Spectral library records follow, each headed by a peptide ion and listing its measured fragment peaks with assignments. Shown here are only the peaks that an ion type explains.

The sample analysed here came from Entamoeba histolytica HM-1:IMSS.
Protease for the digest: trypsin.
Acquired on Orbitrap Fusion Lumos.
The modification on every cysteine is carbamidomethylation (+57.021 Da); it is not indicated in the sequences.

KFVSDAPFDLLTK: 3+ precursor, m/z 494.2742
648.337=100.0% [b6]
736.424=98.9% [y6]
417.243=94.9% [y7^2+]
577.297=75.1% [b5]
833.474=55.7% [y7]
589.353=51.1% [y5]
248.161=44.7% [y2]
360.155=39.0% [internal-PFD]
361.245=34.4% [y3]
474.330=34.3% [y4]
473.241=32.9% [internal-PFDL]
630.327=25.7% [b6-18]
620.340=21.6% [a6]
376.187=20.8% [internal-FDL]
444.261=20.8% [b4-18]
559.289=18.3% [b5-18]
586.321=17.2% [internal-PFDLL]
445.245=15.5% [b4-17]
375.241=14.6% [b3]
462.273=13.1% [b4]
Confidence: near certain, 99%

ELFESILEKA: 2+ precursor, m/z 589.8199
200.139=100.0% [y2-18]
215.139=35.1% [a2]
218.150=12.7% [y2]
243.134=12.0% [b2]
660.392=11.4% [y6]
936.501=9.7% [y8]
460.277=7.3% [y4]
789.443=6.6% [y7]
201.123=6.4% [y2-17]
347.193=5.1% [y3]
225.123=4.0% [b2-18]
329.182=3.6% [y3-18]
372.194=3.6% [b3-18]
573.359=3.1% [y5]
771.428=2.9% [y7-18]
443.251=2.4% [y4-17]
Confidence: near certain, 99%

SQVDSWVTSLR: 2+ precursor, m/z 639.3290
216.098=100.0% [b2]
1062.557=84.0% [y9]
963.488=81.4% [y8]
848.462=41.7% [y7]
175.119=26.2% [y1]
575.351=24.0% [y5]
476.283=23.5% [y4]
761.430=21.6% [y6]
199.071=8.8% [b2-17]
375.235=7.7% [y3]
315.167=7.6% [b3]
159.091=7.4% [imm(W)]
188.103=6.6% [a2]
1173.589=5.7% [y10-17]
1044.544=4.6% [y9-18]
198.087=4.1% [b2-18]
Confidence: near certain, 99%